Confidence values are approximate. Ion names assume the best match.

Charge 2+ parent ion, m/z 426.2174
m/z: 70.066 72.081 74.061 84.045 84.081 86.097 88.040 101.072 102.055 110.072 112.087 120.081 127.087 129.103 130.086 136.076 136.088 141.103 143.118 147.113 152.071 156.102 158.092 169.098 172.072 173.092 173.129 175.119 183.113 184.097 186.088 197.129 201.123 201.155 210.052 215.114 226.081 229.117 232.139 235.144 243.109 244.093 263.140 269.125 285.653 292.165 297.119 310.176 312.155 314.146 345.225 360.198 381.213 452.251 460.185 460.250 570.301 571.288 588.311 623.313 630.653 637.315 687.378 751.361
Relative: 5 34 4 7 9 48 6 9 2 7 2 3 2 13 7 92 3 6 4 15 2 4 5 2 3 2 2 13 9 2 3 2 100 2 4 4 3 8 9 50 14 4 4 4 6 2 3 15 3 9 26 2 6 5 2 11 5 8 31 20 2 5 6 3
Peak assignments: y1 (147.113) | y2 (310.176) | y3 (381.213) | y4 (452.251) | y6 (623.313) | y6++ (312.155) | b2 (229.117) | y1-H2O (129.103) | y1-NH3 (130.086) | y2-H2O (292.165) | a1 (88.040) | a2 (201.123) | int. NA-CO (158.092) | int. GN (172.072) | int. NA (186.088) | int. GNA (243.109) | int. GNAA (314.146) | imm. K-NH3 (84.081) | imm. L/I (86.097) | imm. Y (136.076)
Candidates:
1) DLGNAAYK (very high, 98%)
Modifications: none
Calculated monoisotopic mass: 850.4185 Da
Precursor mass error: +2.1 ppm
Share of listed intensity explained: 54%
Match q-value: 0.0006
Protein: Stress-induced-phosphoprotein 1 (sti-1, O16259)
Organism: Caenorhabditis elegans
Observed mass: 850.420 Da

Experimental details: Organisms in this study: Caenorhabditis elegans and Homo sapiens. The proteins underwent trypsin digestion. How were the spectra acquired? On Q Exactive HF, using HCD.